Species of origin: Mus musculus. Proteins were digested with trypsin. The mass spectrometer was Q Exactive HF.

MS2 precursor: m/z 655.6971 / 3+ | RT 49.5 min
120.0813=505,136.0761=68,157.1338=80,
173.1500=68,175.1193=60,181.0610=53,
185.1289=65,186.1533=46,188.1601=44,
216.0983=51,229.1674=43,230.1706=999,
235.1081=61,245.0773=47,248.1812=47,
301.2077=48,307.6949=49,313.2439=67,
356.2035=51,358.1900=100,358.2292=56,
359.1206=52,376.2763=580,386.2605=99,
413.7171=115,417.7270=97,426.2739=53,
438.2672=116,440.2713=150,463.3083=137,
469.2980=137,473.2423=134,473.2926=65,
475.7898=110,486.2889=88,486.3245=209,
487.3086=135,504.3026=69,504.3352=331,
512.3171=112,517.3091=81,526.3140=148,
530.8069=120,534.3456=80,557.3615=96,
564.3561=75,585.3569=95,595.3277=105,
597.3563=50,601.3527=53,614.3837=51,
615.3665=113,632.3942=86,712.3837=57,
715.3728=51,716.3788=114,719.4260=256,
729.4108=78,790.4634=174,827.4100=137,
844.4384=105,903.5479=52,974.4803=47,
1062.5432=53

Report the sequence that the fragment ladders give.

The precursor sits at m/z 655.6971 with charge 3+, so the neutral mass is 1964.069 Da.

y ladder, read from the C-terminal end, beginning with water plus a proton (19.018):
y1 376.2763: +357.2585 = K(+229.16)
y2 504.3352: +128.0589 = Q
y3 632.3942: +128.0590 = Q
y4 719.4260: +87.0318 = S
y5 790.4634: +71.0374 = A
y6 903.5479: +113.0845 = L/I
Last y ion to MH+: 1061.53 = a gap, left open

b ions read from the N-terminal end; the starting point is a proton (1.007):
b2 486.3245: +485.3172 = perhaps K(+229.16) + Q (order unknown)
b3 614.3837: +128.0592 = Q
b4 729.4108: +115.0271 = D
b5 844.4384: +115.0276 = D
b7 1062.5432: +218.1048 = perhaps A + F (order unknown)

Result: <485.3172>QDD<218.1048>LASQQK[TMT6plex], incomplete where a mass is shown. I and L are not distinguished.

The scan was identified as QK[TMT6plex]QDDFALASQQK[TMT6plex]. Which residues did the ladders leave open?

The gap of 485.3172 is QK[TMT6plex], calculated 485.316.
The gap of 218.1048 is FA, calculated 218.106.
Its calculated mass is 1964.073 Da, and the precursor gives 1964.069.

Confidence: very strong
Annotated peaks: 120.0813 is imm. F; 157.1338 is int AL-CO; 185.1289 is int AL; 216.0983 is int SQ; 230.1706 is whole tag; 307.6949 is b3++; 356.2035 is b4-H2O++; 359.1206 is int QDD; 376.2763 is y1+; 413.7171 is b5-H2O++; 469.2980 is b2-NH3+; 486.3245 is b2+; 487.3086 is y2-NH3+; 504.3352 is y2+; 597.3563 is b3-NH3+; 601.3527 is int K[TMT6plex]QD; 614.3837 is b3+; 615.3665 is y3-NH3+; 632.3942 is y3+; 712.3837 is b4-NH3+; 716.3788 is int K[TMT6plex]QDD; 719.4260 is y4+; 729.4108 is b4+; 790.4634 is y5+; 827.4100 is b5-NH3+; 844.4384 is b5+; 903.5479 is y6+; 974.4803 is b6-NH3+; 1062.5432 is b7+